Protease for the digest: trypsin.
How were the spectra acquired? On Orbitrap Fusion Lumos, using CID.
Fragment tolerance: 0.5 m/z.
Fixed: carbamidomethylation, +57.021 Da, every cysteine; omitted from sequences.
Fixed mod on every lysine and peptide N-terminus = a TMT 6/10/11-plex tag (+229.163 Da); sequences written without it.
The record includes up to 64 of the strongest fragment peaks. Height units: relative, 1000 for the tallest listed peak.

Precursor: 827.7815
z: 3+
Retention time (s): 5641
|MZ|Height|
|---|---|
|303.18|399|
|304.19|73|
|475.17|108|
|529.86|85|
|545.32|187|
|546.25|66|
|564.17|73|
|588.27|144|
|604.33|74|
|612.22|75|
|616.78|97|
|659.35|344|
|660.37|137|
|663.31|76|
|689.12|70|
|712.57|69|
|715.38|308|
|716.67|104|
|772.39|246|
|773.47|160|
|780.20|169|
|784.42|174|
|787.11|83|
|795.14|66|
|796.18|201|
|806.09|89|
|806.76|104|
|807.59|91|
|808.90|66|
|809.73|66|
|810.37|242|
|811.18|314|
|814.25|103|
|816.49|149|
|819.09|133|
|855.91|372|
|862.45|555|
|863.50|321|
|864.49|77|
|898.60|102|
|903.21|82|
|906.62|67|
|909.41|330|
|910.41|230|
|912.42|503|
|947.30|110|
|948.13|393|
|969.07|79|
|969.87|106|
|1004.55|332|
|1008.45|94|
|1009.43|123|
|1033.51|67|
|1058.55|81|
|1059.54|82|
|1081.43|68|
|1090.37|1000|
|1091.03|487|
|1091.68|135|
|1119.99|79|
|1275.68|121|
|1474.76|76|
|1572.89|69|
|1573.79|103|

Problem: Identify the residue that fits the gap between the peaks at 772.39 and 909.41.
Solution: Subtraction gives 137.02, which matches the residue mass of histidine (H) (137.06).

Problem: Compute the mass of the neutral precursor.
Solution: (m/z − 1.00728) × 3 = 2480.323 Da.

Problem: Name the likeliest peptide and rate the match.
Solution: {"SLDGLFPVSEAQVHLALGDQR": "99%"}

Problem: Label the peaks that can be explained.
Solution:
303.18	y2
475.17	y4
588.27	y5
659.35	y6
772.39	y7
909.41	y8
1008.45	y9
604.33	y11²⁺
712.57	y13²⁺
810.37	y15²⁺
969.07	y18²⁺
545.32	b3
715.38	b5
862.45	b6
1058.55	b8
529.86	b8²⁺
1572.89	b13
787.11	b13²⁺
855.91	b14²⁺
912.42	b15²⁺
947.30	b16²⁺
1004.55	b17²⁺
1090.37	b19²⁺
903.21	b15-H2O²⁺
546.25	b3 isotope
660.37	y6 isotope
773.47	y7 isotope
863.50	b6 isotope
910.41	y8 isotope

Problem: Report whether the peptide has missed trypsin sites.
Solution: Missed cleavages: none.

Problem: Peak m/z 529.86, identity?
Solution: m/z 529.86, ion b8²⁺, the first 8 residues (SLDGLFPV), charge 2+.

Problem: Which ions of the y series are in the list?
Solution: y2, y4, y5, y6, y7, y8, y9, y11, y13, y15 and y18.